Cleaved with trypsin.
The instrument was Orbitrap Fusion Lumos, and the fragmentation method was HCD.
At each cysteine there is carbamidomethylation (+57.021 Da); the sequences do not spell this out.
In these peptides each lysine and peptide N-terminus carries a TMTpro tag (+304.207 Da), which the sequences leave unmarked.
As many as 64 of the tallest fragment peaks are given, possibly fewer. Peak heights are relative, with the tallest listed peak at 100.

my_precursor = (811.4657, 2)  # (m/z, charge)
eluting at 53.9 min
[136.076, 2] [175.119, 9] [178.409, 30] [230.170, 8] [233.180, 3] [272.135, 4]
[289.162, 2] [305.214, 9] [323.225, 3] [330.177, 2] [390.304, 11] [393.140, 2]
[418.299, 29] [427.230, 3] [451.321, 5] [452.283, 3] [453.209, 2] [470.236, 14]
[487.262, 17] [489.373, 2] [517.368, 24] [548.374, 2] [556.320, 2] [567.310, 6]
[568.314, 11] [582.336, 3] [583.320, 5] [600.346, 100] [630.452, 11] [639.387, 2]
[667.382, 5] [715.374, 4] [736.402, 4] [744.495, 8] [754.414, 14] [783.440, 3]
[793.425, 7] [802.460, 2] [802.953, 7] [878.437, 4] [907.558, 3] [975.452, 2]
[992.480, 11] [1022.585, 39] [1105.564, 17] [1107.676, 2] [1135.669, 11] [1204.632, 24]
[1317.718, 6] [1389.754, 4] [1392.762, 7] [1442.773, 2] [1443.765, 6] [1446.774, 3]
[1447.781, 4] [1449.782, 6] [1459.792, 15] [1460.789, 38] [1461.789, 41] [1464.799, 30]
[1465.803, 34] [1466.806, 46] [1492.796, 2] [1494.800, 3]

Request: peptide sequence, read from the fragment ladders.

The neutral mass of the precursor (m/z 811.4657, 2+) is 1620.917 Da.

y ladder, read from the C-terminal end, beginning with water plus a proton (19.018):
y1 175.119: +156.101 = R
y2 289.162: +114.043 = N
y4 487.262: +198.100 = a mass that would fit P + T
y5 600.346: +113.084 = L/I
y6 715.374: +115.028 = D
y7 878.437: +163.063 = Y
y8 992.480: +114.043 = N
y9 1105.564: +113.084 = L/I
y10 1204.632: +99.068 = V
How far from the last y ion to MH+? 417.29 = L/I with the terminal +304.21

The b-ion series, read from the N-terminus, with a start of 1.007 (one proton):
b1 418.299: +417.292 = L/I with the terminal +304.21
b2 517.368: +99.069 = V
b3 630.452: +113.084 = L/I
b4 744.495: +114.043 = N
b5 907.558: +163.063 = Y
b6 1022.585: +115.027 = D
b7 1135.669: +113.084 = L/I

Sequence with mass gaps: LVLNYDL<gap 198.100>NR. L is written for L/I.

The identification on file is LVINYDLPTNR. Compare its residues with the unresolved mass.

198.100: PT, 198.100 by calculation
Whole peptide: calculated 1620.916 Da, measured 1620.917.

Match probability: 0.99
Fragment matches:
ion	m/z
y1	175.12
y2	289.16
y4	487.26
y5	600.35
y6	715.37
y7	878.44
y8	992.48
y9	1105.56
y10	1204.63
b1	418.30
b2	517.37
b3	630.45
b4	744.50
b5	907.56
b6	1022.59
b7	1135.67
y2-NH3	272.14
y4-NH3	470.24
y5-H2O	582.34
y5-NH3	583.32
y8-NH3	975.45
a1	390.30
a2	489.37
a7	1107.68
prec-H2O^2	802.46
prec-NH3^2	802.95
int(NYD)	393.14
imm. Y	136.08
cleaved tag	305.21